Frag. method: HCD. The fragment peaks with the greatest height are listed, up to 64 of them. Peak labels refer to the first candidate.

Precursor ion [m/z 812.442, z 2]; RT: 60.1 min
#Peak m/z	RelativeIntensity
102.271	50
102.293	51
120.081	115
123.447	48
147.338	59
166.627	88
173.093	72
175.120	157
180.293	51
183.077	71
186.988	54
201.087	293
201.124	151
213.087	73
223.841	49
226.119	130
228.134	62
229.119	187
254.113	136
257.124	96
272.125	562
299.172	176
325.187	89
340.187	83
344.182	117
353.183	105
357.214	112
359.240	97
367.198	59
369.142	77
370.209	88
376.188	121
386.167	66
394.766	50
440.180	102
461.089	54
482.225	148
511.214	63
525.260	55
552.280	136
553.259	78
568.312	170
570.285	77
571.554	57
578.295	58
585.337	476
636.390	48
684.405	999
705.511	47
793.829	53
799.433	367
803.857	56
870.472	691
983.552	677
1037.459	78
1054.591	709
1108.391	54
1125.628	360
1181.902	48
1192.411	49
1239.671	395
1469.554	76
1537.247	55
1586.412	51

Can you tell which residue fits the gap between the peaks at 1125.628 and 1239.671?
Measured gap 114.043 versus residue mass 114.043: a match to asparagine (N).

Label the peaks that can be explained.
175.120 is y1, 359.240 is y3, 585.337 is y5, 684.405 is y6, 799.433 is y7, 870.472 is y8, 983.552 is y9, 1054.591 is y10, 1125.628 is y11, 1239.671 is y12, 201.087 is b2, 272.125 is b3, 570.285 is b6, 568.312 is y5-17, 183.077 is b2-18, 254.113 is b3-18, 367.198 is b4-18, 482.225 is b5-17, 552.280 is b6-18, 553.259 is b6-17, 173.093 is a2, 228.134 is internal LN, 257.124 is internal NAA, 299.172 is internal ALN, 340.187 is internal PEL, 370.209 is internal AALN

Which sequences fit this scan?
EAALNAALADVPELAR
Conf.: 99%